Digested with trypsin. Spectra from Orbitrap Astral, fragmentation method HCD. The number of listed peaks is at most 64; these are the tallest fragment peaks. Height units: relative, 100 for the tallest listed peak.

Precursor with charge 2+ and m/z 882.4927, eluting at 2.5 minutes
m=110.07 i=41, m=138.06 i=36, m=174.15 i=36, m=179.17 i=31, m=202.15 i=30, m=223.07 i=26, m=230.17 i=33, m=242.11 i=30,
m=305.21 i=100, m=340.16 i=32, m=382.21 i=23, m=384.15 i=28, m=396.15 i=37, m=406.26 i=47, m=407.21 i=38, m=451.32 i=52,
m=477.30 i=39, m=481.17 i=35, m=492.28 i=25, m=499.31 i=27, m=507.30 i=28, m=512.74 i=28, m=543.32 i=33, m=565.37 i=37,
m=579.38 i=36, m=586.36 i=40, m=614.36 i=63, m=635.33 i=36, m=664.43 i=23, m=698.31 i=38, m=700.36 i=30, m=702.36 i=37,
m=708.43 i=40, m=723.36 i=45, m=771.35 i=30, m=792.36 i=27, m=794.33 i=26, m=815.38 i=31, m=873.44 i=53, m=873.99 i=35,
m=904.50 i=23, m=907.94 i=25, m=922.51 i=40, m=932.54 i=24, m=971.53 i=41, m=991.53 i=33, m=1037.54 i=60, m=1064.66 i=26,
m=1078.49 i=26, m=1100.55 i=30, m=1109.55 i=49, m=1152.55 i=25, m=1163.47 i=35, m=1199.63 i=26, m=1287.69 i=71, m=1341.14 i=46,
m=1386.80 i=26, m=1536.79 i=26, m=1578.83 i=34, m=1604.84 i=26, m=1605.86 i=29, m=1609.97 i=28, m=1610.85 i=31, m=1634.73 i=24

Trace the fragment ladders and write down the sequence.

The uncharged mass of the precursor at m/z 882.4927 (2+) is 1762.971 Da.

In the y series, reading runs from the C-terminus and begins at water plus a proton (19.018):
y1 451.32: +432.30 = K(+304.21)
y2 565.37: +114.05 = N
y3 664.43: +99.06 = V
y5 922.51: +258.08 = possibly E + E
y6 1037.54: +115.03 = D
y8 1287.69: +250.15 = a gap that fits H + L/I (order open)
End of the y ladder to MH+: 476.29 = a gap that fits A + T, after taking off the terminal +304.21 (order open)

Reading from the N-terminal end, the b series starts at a proton (1.007):
b1 406.26: +405.25 = T with the terminal +304.21
b2 477.30: +71.04 = A
b3 614.36: +137.06 = H
b? 1100.55: +486.19 = an open gap
b? 1199.63: +99.08 = V
What is left from the last b ion to MH+ less water: 546.34 = a gap that fits K(+304.21) + N (order open)

From b 614.36, y 1037.54 and the neutral mass: 113.09 = L/I

That gives (+304.21)-TAHLD[258.08 Da]VNK(+304.21); these steps do not settle the rest. Each L may be isoleucine.

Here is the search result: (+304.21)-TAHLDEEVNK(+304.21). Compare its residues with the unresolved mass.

258.08 Da is EE, whose residues add up to 258.085.
The peptide's calculated mass is 1762.971 Da.

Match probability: 0.99
Peak assignments: 110.07: immonium H | 305.21: tag ion | 406.26: b1 | 451.32: y1 | 477.30: b2 | 565.37: y2 | 586.36: a3 | 614.36: b3 | 635.33: y8-H2O²⁺ | 664.43: y3 | 873.99: precursor-NH3²⁺ | 904.50: y5-H2O | 922.51: y5 | 1037.54: y6 | 1100.55: b7 | 1199.63: b8 | 1287.69: y8